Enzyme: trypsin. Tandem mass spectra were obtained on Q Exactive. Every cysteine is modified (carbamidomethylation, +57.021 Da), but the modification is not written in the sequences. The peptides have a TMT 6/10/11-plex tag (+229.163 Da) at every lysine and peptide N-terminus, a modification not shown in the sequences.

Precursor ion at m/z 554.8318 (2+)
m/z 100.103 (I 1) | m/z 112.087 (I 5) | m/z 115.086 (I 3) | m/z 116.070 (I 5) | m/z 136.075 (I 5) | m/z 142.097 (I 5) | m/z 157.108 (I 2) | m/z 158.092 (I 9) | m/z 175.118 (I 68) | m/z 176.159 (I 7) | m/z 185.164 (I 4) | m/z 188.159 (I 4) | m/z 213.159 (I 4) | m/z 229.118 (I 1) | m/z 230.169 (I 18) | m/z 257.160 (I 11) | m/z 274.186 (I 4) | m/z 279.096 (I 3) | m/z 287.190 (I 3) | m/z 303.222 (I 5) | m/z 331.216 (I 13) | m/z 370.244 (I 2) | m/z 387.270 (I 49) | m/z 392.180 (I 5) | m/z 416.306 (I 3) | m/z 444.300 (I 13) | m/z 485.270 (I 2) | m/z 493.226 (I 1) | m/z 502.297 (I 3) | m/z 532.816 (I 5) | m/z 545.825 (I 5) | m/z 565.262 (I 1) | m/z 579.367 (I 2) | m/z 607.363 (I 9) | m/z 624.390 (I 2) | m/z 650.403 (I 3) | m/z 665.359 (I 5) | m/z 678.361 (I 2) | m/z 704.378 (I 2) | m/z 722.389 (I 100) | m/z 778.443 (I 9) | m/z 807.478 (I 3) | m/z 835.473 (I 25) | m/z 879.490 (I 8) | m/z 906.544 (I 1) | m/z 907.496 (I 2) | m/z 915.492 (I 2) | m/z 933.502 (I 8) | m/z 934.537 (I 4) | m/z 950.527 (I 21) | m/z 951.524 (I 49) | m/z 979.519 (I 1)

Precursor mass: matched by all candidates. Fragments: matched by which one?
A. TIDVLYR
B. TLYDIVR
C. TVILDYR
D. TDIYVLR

B, which is TLYDIVR. Ion matches (b and y): 6 for A, 12 for B, 4 for C and 6 for D.

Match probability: 99%
Annotation:
- 722.389: b4
- 175.118: y1
- 387.270: y3
- 835.473: b5
- 230.169: intact tag
- 444.300: b2
- 331.216: b1
- 257.160: y2-NH3
- 158.092: y1-NH3
- 607.363: b3
- 778.443: y6
- 392.180: internal LYD
- 665.359: y5
- 303.222: a1
- 136.075: Imm-Y
- 112.087: Imm-R-NH3
- 545.825: p-H2O 2+
- 274.186: y2
- 934.537: b6
- 213.159: internal IV
- 185.164: internal IV-CO
- 807.478: a5
- 502.297: y4
- 279.096: internal YD
- 416.306: a2
- 370.244: y3-NH3
- 485.270: y4-NH3
- 157.108: y1-H2O
- 704.378: b4-H2O
- 579.367: a3
- 229.118: internal DI
- 906.544: a6